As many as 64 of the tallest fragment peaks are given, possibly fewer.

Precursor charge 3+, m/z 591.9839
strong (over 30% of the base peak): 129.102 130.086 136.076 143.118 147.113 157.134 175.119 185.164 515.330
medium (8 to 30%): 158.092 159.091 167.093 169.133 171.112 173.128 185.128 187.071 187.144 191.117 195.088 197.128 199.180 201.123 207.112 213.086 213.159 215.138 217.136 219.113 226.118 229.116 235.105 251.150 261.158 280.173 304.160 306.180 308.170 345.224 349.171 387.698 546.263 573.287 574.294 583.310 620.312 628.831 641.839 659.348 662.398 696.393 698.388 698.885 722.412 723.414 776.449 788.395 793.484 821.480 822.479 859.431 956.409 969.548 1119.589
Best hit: (cam)-LYAIHGTNANFGIGLR [90%]
Precursor mass error: -1.3 ppm
Share of listed intensity explained: 31%
Fragment assignments: Imm-Y = 136.076, a1 = 143.118, y1-17 = 158.092, b1 = 171.112, y1 = 175.119, a2 = 306.180, internal IHG = 308.170, y3 = 345.224, y5 = 515.330, y12-17^2 = 620.312, y12^2 = 628.831, y6 = 662.398, y11 = 1119.589

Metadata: The sample under study is from Escherichia coli. Digestion: trypsin. Precursors were fragmented using HCD; instrument: Q Exactive.